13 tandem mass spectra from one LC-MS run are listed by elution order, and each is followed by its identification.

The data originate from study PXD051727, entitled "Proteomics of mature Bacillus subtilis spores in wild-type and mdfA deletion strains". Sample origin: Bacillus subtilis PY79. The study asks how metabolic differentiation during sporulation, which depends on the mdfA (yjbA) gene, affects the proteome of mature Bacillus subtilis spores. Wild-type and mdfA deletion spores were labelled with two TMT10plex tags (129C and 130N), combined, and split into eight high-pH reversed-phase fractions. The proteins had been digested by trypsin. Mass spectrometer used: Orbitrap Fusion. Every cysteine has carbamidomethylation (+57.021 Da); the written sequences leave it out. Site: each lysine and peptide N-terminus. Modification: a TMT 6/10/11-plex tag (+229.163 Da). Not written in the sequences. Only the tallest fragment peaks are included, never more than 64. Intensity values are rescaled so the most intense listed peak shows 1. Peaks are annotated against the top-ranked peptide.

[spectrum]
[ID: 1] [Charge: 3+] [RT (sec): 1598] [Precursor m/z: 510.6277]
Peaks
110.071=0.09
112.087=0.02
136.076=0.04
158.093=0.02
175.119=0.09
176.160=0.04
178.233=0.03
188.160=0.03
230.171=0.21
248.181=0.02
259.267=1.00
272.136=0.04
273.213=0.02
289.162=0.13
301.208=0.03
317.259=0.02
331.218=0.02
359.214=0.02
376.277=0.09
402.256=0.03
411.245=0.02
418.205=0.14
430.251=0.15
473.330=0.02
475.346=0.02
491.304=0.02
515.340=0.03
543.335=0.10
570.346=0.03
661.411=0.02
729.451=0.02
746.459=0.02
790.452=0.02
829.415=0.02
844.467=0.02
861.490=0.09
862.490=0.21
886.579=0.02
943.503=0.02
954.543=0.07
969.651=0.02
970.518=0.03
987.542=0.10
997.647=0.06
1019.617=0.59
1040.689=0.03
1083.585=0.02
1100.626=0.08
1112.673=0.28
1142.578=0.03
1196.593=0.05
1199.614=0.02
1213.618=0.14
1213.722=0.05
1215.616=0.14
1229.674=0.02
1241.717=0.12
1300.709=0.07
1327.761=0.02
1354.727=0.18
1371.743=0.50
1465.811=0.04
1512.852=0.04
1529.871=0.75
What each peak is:
175.119  y1 +R
289.162  y2 +N
418.205  y3 +E
987.542  y6 +PKD
1100.626  y7 +L
1229.674  y8 +E
301.208  b1 +A
430.251  b2 +E
543.335  b3 +L
997.647  b5 +PK
1112.673  b6 +D
1241.717  b7 +E
158.093  y1-NH3
272.136  y2-NH3
970.518  y6-NH3
273.213  a1
402.256  a2
515.340  a3
969.651  a5
1213.722  a7
1529.871  prec
570.346  int. PKD
112.087  imm R-NH3
230.171  intact tag
Peptide matches:
#1 AELPKDENR - 0.99
Modified residues: only the fixed ones
Molecular formula: C60[13C]8H114N16[15N]2O21
Calculated mass: 1528.8615 Da
Protein's organism: Bacillus subtilis
Measured neutral mass: 1528.861 Da

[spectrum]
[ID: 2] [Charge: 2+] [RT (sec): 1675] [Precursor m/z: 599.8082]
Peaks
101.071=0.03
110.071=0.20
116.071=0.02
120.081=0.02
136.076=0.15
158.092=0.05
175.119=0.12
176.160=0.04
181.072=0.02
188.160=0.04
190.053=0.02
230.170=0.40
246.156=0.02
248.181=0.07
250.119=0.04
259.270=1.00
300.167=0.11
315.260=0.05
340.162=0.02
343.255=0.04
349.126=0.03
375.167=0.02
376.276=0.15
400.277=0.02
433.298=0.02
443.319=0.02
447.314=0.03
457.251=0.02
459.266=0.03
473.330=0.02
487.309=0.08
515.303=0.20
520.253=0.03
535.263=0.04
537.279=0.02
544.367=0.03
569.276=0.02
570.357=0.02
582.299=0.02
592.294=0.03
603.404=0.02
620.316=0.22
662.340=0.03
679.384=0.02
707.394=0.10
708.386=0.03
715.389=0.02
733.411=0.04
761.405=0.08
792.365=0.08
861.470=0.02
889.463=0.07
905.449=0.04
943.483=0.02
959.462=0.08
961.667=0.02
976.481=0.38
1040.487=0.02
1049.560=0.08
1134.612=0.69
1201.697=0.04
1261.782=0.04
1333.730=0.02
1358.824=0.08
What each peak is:
175.119  y1 +R
246.156  y2 +A
537.279  y4 +YQ
343.255  b1 +L
400.277  b2 +G
515.303  b3 +D
662.340  b4 +M[Oxidation]
158.092  y1-NH3
520.253  y4-NH3
620.316  y5-CH4SO
792.365  y7-CH4SO
761.405  b5-CH4SO
889.463  b6-CH4SO
315.260  a1
487.309  a3
101.071  imm Q
136.076  imm Y
230.170  intact tag
Peptide matches:
#1 LGDM[Oxidation]YQAR - 0.90
Modified residues: oxidation on M4
Molecular formula: C48[13C]4H84N13[15N]O16S
Calculated mass: 1197.6015 Da
Measured neutral mass: 1197.602 Da

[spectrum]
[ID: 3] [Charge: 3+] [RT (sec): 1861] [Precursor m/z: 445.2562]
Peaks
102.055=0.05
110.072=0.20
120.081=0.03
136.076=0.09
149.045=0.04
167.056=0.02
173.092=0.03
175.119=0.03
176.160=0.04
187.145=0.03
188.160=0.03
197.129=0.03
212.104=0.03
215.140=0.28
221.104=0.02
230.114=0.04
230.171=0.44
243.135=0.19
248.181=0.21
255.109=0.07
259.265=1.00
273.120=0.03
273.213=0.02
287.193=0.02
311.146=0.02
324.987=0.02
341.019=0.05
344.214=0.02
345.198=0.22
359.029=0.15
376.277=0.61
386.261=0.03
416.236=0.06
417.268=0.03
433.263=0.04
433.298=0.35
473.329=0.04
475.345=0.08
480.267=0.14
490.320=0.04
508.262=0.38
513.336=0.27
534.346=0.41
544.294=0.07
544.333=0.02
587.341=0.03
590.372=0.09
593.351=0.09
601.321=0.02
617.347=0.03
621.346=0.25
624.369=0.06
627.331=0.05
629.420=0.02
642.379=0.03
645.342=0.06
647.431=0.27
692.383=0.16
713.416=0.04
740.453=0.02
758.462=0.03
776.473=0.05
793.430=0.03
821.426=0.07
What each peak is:
376.277  y1 +K
513.336  y2 +H
642.379  y3 +E
713.416  y4 +A
345.198  b1 +D
508.262  b2 +Y
621.346  b3 +I
692.383  b4 +A
821.426  b5 +E
624.369  y3-H2O
480.267  a2
593.351  a3
793.430  a5
102.055  imm E
110.072  imm H
136.076  imm Y
230.171  intact tag
Peptide matches:
#1 DYIAEHK - 0.99
Modified residues: only the fixed ones
Molecular formula: C55[13C]8H98N12[15N]2O17
Calculated mass: 1332.7443 Da
Protein's organism: Bacillus subtilis
Measured neutral mass: 1332.747 Da

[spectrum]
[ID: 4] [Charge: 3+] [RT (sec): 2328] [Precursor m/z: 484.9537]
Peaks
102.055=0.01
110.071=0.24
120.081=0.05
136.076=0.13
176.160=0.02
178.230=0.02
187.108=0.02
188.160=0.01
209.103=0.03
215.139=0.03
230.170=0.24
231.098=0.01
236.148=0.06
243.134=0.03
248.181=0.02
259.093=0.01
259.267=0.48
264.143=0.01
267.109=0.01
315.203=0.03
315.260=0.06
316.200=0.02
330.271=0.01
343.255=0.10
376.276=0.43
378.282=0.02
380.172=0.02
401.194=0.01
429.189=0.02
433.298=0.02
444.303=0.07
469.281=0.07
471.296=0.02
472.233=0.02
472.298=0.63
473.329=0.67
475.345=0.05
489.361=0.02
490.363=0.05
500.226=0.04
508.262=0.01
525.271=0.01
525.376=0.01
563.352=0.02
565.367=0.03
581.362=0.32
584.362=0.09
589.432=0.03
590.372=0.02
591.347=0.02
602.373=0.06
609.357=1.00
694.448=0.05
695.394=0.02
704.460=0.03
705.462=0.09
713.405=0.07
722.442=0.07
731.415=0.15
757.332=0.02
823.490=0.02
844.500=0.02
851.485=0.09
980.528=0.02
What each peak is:
376.276  y1 +K
473.329  y2 +P
602.373  y3 +E
731.415  y4 +E
844.500  y5 +I
343.255  b1 +I
472.298  b2 +E
609.357  b3 +H
722.442  b4 +I
851.485  b5 +E
980.528  b6 +E
584.362  y3-H2O
713.405  y4-H2O
591.347  b3-H2O
315.260  a1
444.303  a2
581.362  a3
694.448  a4
823.490  a5
215.139  int. IE-CO
231.098  int. EE-CO
243.134  int. IE
259.093  int. EE
267.109  int. EH
102.055  imm E
110.071  imm H
230.170  intact tag
Peptide matches:
#1 IEHIEEPK - 0.99
Modified residues: only the fixed ones
Molecular formula: C60[13C]8H111N13[15N]2O19
Calculated mass: 1451.8390 Da
Protein's organism: Bacillus subtilis
Measured neutral mass: 1451.839 Da

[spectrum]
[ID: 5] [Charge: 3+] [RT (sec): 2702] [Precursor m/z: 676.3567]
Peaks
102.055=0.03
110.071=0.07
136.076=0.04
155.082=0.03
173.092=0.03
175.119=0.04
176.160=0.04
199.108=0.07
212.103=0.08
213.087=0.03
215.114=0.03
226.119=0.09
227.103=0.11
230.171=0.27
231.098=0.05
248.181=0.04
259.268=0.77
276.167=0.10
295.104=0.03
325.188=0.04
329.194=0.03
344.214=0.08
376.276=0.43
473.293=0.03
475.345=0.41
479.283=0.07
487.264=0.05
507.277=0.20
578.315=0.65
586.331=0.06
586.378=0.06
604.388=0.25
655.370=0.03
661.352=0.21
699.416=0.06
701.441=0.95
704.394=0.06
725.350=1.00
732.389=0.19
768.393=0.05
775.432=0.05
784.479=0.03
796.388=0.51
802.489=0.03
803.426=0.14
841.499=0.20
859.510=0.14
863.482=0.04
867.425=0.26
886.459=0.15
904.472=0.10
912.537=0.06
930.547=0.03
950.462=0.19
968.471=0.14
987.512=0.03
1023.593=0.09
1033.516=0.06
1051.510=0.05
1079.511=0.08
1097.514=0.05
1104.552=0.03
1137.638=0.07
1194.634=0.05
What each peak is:
376.276  y1 +K
475.345  y2 +V
604.388  y3 +E
701.441  y4 +P
802.489  y5 +T
859.510  y6 +G
930.547  y7 +A
344.214  b1 +N
507.277  b2 +Y
578.315  b3 +A
725.350  b4 +M[Oxidation]
796.388  b5 +A
867.425  b6 +A
968.471  b7 +T
1097.514  b8 +E
586.378  y3-H2O
784.479  y5-H2O
841.499  y6-H2O
912.537  y7-H2O
661.352  b4-CH4SO
732.389  b5-CH4SO
803.426  b6-CH4SO
904.472  b7-CH4SO
950.462  b7-H2O
1033.516  b8-CH4SO
1079.511  b8-H2O
1104.552  b9-CH4SO
479.283  a2
768.393  a5
155.082  int. AT-H2O
173.092  int. AT
199.108  int. TP
213.087  int. TE-H2O
227.103  int. PE
231.098  int. TE
102.055  imm E
136.076  imm Y
230.171  intact tag
Peptide matches:
#1 NYAM[Oxidation]AATEAGTPEVK - 0.99
Modified residues: oxidation on M4
Molecular formula: C82[13C]8H145N19[15N]2O29S
Calculated mass: 2026.0447 Da
Protein's organism: Bacillus subtilis
Measured neutral mass: 2026.048 Da

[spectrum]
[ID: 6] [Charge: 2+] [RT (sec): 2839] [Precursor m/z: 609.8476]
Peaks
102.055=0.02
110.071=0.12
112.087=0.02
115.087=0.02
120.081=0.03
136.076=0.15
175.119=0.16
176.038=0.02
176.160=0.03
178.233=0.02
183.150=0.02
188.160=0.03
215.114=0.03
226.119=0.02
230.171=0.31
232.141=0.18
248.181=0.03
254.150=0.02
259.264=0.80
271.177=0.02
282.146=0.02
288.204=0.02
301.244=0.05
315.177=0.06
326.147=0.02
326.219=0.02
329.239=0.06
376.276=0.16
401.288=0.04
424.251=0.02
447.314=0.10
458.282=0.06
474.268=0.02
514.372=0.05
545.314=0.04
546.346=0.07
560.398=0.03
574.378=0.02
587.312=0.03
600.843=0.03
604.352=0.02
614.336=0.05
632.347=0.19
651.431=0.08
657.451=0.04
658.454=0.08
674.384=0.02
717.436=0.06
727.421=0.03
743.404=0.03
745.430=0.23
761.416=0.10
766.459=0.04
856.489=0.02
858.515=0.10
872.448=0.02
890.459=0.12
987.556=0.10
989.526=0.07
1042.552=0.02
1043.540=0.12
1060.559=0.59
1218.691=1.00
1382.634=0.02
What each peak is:
175.119  y1 +R
232.141  y2 +G
474.268  y4 +LE
674.384  y6 +SL
761.416  y7 +S
890.459  y8 +E
329.239  b1 +V
458.282  b2 +E
545.314  b3 +S
632.347  b4 +S
745.430  b5 +L
858.515  b6 +L
987.556  b7 +E
215.114  y2-NH3
743.404  y7-H2O
872.448  y8-H2O
614.336  b4-H2O
727.421  b5-H2O
301.244  a1
604.352  a4
717.436  a5
600.843  prec-H2O²⁺
1218.691  prec
102.055  imm E
112.087  imm R-NH3
230.171  intact tag
Peptide matches:
#1 VESSLLEGR - 0.99
Modified residues: only the fixed ones
Molecular formula: C49[13C]4H92N13[15N]O18
Calculated mass: 1217.6819 Da
Protein's organism: Bacillus subtilis
Measured neutral mass: 1217.681 Da

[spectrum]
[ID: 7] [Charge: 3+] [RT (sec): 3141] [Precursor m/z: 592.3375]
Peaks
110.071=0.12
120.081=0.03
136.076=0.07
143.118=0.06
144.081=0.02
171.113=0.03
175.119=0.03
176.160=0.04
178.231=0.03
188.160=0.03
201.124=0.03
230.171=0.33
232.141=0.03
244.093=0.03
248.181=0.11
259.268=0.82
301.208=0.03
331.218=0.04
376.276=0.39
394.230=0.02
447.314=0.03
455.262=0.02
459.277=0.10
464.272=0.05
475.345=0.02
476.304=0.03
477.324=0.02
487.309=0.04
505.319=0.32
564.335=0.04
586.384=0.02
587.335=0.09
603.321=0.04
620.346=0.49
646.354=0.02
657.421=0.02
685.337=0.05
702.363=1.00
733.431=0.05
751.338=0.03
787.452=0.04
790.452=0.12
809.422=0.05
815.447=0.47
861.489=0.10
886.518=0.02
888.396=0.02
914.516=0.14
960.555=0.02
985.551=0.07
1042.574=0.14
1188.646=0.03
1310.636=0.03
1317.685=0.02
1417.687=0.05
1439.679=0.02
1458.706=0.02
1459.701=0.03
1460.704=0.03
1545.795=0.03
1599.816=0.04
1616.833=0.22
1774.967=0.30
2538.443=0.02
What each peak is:
376.276  y1 +K
505.319  y2 +E
620.346  y3 +D
733.431  y4 +L
790.452  y5 +G
861.489  y6 +A
960.555  y7 +V
331.218  b1 +T
459.277  b2 +Q
587.335  b3 +Q
702.363  b4 +D
815.447  b5 +I
914.516  b6 +V
985.551  b7 +A
1042.574  b8 +G
487.309  y2-H2O
603.321  y3-NH3
685.337  b4-NH3
787.452  a5
886.518  a6
143.118  int. VA-CO
171.113  int. VA
244.093  int. QD
230.171  intact tag
Peptide matches:
#1 TQQDIVAGLDEK - 0.99
Modified residues: only the fixed ones
Molecular formula: C71[13C]8H133N17[15N]2O26
Calculated mass: 1773.9878 Da
Protein's organism: Bacillus subtilis
Measured neutral mass: 1773.991 Da

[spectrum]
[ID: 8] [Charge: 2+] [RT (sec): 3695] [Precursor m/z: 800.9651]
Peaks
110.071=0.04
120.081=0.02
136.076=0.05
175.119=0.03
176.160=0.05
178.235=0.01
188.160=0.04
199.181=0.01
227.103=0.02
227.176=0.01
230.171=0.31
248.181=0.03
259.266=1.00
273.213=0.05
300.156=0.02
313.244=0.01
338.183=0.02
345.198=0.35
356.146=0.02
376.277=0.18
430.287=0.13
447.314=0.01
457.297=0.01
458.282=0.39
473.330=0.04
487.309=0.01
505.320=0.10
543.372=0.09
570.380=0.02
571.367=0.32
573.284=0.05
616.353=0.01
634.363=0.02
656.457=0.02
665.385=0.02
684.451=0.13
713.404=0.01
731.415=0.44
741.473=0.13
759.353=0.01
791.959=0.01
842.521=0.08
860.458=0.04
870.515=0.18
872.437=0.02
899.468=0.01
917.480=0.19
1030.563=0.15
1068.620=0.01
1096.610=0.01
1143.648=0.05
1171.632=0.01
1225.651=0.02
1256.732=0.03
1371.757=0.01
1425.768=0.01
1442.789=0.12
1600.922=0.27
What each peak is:
376.277  y1 +K
505.320  y2 +E
634.363  y3 +E
731.415  y4 +P
860.458  y5 +E
917.480  y6 +G
1030.563  y7 +L
1143.648  y8 +I
1256.732  y9 +L
345.198  b1 +D
458.282  b2 +L
571.367  b3 +I
684.451  b4 +L
741.473  b5 +G
870.515  b6 +E
1096.610  b8 +PE
1225.651  b9 +E
487.309  y2-H2O
616.353  y3-H2O
713.404  y4-H2O
899.468  y6-H2O
430.287  a2
543.372  a3
656.457  a4
842.521  a6
1068.620  a8
791.959  prec-H2O²⁺
1600.922  prec
199.181  int. LI-CO
227.103  int. EP
227.176  int. LI
300.156  int. LGE
356.146  int. EPE
230.171  intact tag
Peptide matches:
#1 DLILGEPEEK - 0.99
Modified residues: only the fixed ones
Molecular formula: C66[13C]8H123N13[15N]2O23
Calculated mass: 1599.9125 Da
Protein's organism: Bacillus subtilis
Measured neutral mass: 1599.916 Da

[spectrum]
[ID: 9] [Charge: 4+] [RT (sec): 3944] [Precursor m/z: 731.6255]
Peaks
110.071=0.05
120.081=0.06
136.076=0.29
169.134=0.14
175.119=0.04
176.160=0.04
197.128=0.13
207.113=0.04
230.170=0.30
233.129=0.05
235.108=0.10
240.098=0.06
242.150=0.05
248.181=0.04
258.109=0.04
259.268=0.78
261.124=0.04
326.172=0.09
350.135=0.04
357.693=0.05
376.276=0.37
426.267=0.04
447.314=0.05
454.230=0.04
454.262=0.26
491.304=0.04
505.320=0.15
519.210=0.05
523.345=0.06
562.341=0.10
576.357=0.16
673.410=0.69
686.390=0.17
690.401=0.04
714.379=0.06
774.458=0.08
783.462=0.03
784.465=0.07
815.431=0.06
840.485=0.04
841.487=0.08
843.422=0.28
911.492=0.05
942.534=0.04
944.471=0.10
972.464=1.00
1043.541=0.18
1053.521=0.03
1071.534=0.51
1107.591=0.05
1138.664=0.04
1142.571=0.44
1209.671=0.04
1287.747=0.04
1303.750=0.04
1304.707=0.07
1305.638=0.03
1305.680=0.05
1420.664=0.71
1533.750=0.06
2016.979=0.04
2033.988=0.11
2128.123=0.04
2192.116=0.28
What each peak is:
376.276  y1 +K
505.320  y2 +E
576.357  y3 +A
673.410  y4 +P
774.458  y5 +T
454.262  b2 +SH
714.379  b4 +PY
357.693  b4²⁺
843.422  b5 +E
972.464  b6 +E
1071.534  b7 +V
1142.571  b8 +A
1305.638  b9 +Y
1420.664  b10 +D
1533.750  b11 +I
1209.671  y9-H2O
2192.116  y17-H2O
1053.521  b7-H2O
426.267  a2
815.431  a5
944.471  a6
1043.541  a7
169.134  int. PV-CO
197.128  int. PV
207.113  int. AY-CO
233.129  int. PY-CO
235.108  int. AY
240.098  int. EQ-H2O
258.109  int. EQ
261.124  int. PY
326.172  int. PVE
350.135  int. AYD
454.230  int. PVEQ
519.210  int. PYEE
110.071  imm H
136.076  imm Y
230.170  intact tag
Peptide matches:
#1 SHPYEEVAYDIYPVEQTPAEK - 0.99
Modified residues: only the fixed ones
Molecular formula: C128[13C]8H201N27[15N]2O42
Calculated mass: 2922.4693 Da
Protein's organism: Bacillus subtilis
Measured neutral mass: 2922.473 Da

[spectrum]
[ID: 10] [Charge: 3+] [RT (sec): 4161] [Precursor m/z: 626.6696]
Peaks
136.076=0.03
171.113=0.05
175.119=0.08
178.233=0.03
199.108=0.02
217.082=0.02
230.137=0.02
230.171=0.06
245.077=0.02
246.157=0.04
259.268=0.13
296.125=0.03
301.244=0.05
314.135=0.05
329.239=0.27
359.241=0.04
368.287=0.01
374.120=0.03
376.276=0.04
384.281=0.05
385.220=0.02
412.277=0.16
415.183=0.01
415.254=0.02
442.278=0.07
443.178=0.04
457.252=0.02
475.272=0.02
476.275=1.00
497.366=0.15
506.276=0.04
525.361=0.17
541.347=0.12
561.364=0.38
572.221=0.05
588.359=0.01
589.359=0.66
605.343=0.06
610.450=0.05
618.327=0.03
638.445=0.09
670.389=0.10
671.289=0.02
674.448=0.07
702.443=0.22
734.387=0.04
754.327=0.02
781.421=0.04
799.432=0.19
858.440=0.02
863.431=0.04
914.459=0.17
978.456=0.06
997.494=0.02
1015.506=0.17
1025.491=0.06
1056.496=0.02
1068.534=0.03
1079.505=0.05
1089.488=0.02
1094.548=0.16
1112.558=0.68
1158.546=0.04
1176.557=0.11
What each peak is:
175.119  y1 +R
246.157  y2 +A
359.241  y3 +I
506.276  y4 +M[Oxidation]
605.343  y5 +V
734.387  y6 +E
863.431  y7 +E
978.456  y8 +D
1079.505  y9 +T
1176.557  y10 +P
329.239  b1 +V
476.275  b2 +M[Oxidation]
589.359  b3 +I
702.443  b4 +I
442.278  y4-CH4SO
541.347  y5-CH4SO
670.389  y6-CH4SO
799.432  y7-CH4SO
914.459  y8-CH4SO
1015.506  y9-CH4SO
1112.558  y10-CH4SO
1158.546  y10-H2O
412.277  b2-CH4SO
525.361  b3-CH4SO
638.445  b4-CH4SO
301.244  a1
561.364  a3
674.448  a4
171.113  int. PT-CO
199.108  int. PT
217.082  int. TD
245.077  int. DE
296.125  int. PTD-H2O
314.135  int. PTD
374.120  int. DEE
443.178  int. PTDE
572.221  int. PTDEE
671.289  int. PTDEEV
230.171  intact tag
Peptide matches:
#1 VM[Oxidation]IIPTDEEVM[Oxidation]IAR - 0.99
Modified residues: oxidation on M2 and oxidation on M11
Molecular formula: C78[13C]4H141N18[15N]O26S2
Calculated mass: 1876.9841 Da
Protein's organism: Bacillus subtilis
Measured neutral mass: 1876.987 Da

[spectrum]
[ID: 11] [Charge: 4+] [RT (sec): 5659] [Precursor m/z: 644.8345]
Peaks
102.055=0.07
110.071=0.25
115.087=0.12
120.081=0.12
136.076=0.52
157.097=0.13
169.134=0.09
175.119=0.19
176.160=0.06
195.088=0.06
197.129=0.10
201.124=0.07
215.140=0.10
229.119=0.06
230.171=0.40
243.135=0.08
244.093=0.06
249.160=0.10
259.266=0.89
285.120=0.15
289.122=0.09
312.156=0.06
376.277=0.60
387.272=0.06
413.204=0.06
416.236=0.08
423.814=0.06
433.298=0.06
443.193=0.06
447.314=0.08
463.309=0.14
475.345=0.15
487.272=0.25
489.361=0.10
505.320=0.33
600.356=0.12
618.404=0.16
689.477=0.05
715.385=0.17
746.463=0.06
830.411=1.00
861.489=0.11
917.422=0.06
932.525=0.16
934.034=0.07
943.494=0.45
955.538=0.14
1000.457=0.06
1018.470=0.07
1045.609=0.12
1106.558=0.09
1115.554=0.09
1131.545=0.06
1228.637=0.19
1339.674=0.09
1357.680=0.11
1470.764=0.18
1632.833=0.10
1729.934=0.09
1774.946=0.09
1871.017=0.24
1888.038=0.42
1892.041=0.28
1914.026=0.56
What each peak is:
285.120  y2 +HE
1115.554  y8
1228.637  y9 +L
1357.680  y10 +E
1470.764  y11 +L
416.236  b2 +DA
487.272  b3 +A
600.356  b4 +L
715.385  b5 +D
830.411  b6 +D
943.494  b7 +L
1106.558  b8 +Y
1339.674  y10-H2O
244.093  int. DAG
102.055  imm E
110.071  imm H
136.076  imm Y
230.171  intact tag
Peptide matches:
#1 DAALDDLYLELTKEDAGHE - 0.99
Modified residues: only the fixed ones
Molecular formula: C107[13C]8H180N24[15N]2O40
Calculated mass: 2575.3059 Da
Protein's organism: Bacillus subtilis
Measured neutral mass: 2575.309 Da

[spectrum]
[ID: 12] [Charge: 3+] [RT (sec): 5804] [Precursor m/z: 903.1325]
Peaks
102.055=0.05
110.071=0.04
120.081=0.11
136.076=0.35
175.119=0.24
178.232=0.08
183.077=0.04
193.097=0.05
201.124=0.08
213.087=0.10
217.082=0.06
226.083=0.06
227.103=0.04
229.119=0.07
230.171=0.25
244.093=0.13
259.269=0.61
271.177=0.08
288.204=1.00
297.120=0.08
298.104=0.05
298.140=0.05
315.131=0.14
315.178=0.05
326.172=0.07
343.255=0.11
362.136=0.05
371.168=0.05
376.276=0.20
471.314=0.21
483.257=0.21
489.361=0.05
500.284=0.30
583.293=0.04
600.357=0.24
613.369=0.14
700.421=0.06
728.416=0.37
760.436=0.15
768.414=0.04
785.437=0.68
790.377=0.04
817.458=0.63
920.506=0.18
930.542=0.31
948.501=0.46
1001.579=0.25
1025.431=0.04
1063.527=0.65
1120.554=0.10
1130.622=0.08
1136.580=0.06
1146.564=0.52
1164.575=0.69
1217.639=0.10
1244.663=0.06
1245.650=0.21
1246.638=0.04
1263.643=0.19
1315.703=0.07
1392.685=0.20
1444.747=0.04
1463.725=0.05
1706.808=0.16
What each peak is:
175.119  y1 +R
288.204  y2 +L
500.284  y4 +PD
613.369  y5 +L
760.436  y6 +F
817.458  y7 +G
930.542  y8 +L
1001.579  y9 +A
1130.622  y10 +E
1244.663  y11 +N
1315.703  y12 +A
1444.747  y13 +E
343.255  b1 +L
471.314  b2 +Q
600.357  b3 +E
728.416  b4 +Q
785.437  b5 +G
948.501  b6 +Y
1063.527  b7 +D
1164.575  b8 +T
1263.643  b9 +V
1392.685  b10 +E
1463.725  b11 +A
1706.808  b13 +NE
271.177  y2-NH3
483.257  y4-NH3
768.414  b5-NH3
1146.564  b8-H2O
700.421  a4
920.506  a6
1136.580  a8
201.124  int. TV
213.087  int. PD
217.082  int. DT
226.083  int. NE-H2O
229.119  int. VE
244.093  int. NE
297.120  int. EQG-H2O
315.131  int. EQG
326.172  int. LPD
102.055  imm E
120.081  imm F
136.076  imm Y
230.171  intact tag
Peptide matches:
#1 LQEQGYDTVEANEALGFLPDLR - 0.99
Modified residues: only the fixed ones
Molecular formula: C117[13C]4H188N29[15N]O40
Calculated mass: 2706.3704 Da
Protein's organism: Bacillus subtilis
Measured neutral mass: 2706.376 Da

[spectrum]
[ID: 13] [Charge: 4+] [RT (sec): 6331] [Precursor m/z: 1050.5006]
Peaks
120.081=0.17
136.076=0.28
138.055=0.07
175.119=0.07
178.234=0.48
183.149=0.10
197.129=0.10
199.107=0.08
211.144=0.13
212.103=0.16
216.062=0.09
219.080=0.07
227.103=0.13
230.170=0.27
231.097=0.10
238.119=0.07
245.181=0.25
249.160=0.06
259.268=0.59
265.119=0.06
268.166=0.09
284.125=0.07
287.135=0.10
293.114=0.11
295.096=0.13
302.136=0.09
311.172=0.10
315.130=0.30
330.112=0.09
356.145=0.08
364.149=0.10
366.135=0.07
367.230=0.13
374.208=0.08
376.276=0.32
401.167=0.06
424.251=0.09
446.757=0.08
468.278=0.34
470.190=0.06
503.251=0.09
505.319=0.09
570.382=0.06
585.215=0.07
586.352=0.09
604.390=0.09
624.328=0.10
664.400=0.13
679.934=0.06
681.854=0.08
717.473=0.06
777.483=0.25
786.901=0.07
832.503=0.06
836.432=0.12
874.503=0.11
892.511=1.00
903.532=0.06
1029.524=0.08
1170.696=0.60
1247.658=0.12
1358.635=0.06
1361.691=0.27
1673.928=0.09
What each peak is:
295.096  y2 +M[Oxidation]E
366.135  y3 +A
367.230  b1 +H
468.278  b2 +T
664.400  b4 +PV
777.483  b5 +I
892.511  b6 +D
446.757  b6²⁺
1247.658  b9 +PEE
624.328  b9²⁺
1361.691  b10 +N
786.901  b12²⁺ +PN
836.432  b13²⁺ +V
231.097  y2-CH4SO
302.136  y3-CH4SO
874.503  b6-H2O
311.172  int. PNV
356.145  int. PEE
364.149  int. YEA
470.190  int. PEEN
120.081  imm F
136.076  imm Y
230.170  intact tag
Peptide matches:
#1 HTPVIDPEENPNVFEGDQFPTGSYGSVITAIYEAM[Oxidation]E - 0.90
Modified residues: oxidation on M35
Molecular formula: C184[13C]4H277N42[15N]O64S
Calculated mass: 4197.9568 Da
Protein's organism: Bacillus subtilis
Measured neutral mass: 4197.973 Da